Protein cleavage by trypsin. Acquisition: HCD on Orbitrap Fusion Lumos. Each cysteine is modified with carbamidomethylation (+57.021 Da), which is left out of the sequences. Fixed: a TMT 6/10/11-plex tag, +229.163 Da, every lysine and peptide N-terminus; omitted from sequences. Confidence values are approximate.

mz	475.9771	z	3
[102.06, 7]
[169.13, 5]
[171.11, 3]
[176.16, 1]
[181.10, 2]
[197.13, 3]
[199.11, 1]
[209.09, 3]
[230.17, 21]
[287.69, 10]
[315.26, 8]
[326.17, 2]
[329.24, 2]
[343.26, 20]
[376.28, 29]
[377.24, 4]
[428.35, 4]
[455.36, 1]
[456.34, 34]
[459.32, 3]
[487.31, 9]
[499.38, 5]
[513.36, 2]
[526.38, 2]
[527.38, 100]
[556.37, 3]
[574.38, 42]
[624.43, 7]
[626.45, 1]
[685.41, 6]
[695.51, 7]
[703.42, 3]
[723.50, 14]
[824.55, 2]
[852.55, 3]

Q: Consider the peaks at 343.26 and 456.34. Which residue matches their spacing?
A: Peak-to-peak difference 113.08; matches leucine or isoleucine (L/I), residue mass 113.08.

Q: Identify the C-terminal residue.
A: The residue is lysine (K).

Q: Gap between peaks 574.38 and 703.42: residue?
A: The spacing comes out at 129.04. That corresponds to glutamate (E), residue mass 129.04.

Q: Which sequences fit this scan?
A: LLAPVEPTK [very strong, 99%]

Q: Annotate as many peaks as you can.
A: 102.06 = Imm-E, 169.13 = internal PV-CO, 171.11 = internal PT-CO, 181.10 = internal PT-H2O, 197.13 = internal PV, 199.11 = internal PT, 230.17 = whole tag, 287.69 = y3++, 315.26 = a1, 326.17 = internal PVE, 343.26 = b1, 376.28 = y1, 428.35 = a2, 456.34 = b2, 459.32 = y2-H2O, 499.38 = a3, 527.38 = b3, 556.37 = y3-H2O, 574.38 = y3, 624.43 = b4, 685.41 = y4-H2O, 695.51 = a5, 703.42 = y4, 723.50 = b5, 824.55 = a6, 852.55 = b6